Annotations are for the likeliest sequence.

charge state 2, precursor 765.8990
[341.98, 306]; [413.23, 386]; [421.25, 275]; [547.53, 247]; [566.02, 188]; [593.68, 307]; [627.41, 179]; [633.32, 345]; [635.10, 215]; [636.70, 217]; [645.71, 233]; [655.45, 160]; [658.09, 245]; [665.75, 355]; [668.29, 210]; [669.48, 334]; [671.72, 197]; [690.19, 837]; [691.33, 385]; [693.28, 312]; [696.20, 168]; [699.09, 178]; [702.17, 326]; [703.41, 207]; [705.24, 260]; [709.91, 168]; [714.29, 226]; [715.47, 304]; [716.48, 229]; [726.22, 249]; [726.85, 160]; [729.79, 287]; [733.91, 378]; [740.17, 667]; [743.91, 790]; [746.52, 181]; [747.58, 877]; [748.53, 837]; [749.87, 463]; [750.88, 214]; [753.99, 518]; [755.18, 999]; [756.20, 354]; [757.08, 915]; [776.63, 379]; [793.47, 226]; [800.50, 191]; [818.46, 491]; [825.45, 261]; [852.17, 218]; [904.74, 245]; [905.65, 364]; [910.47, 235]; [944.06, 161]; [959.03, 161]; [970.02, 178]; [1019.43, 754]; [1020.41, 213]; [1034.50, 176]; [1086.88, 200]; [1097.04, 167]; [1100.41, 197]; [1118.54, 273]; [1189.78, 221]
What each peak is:
y3 421.25
y6 690.19
y7 818.46
y8 905.65
y9 1019.43
y10 1118.54
y11 1189.78
b3 341.98
b4 413.23
y7-H2O 800.50
precursor-H2O++ 757.08
y6 isotope 691.33
y9 isotope 1020.41
ID: [+42.0106]-AEVAVNSKPGDVFR
Estimated probability: 99%
Close rivals: none
Modifications: acetylation on the N-terminus | Chemical formula: C67H107N19O22 | Theoretical neutral mass: 1529.7838 Da | Precursor error: -0.2 ppm | Matched intensity: 26% | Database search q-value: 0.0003 | Source protein: eIF-4F 25 kDa subunit (KP509_19G028500, A0A8T2SMH4) | Protein positions: 2-15 | Organism: Ceratopteris richardii | Order not fixed by the main ion series: A1-V3, P9-D11, V12-R14

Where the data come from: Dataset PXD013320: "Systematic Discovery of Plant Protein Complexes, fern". Organism: Ceratopteris richardii. Sample conditions: run type: fraction series; material: frond extract; extract: native extract, size exclusion chromatography. Enzymatic digestion was performed using trypsin. Mass spectrometer used: Orbitrap Fusion. Expect fragment mass errors of up to 0.5 m/z.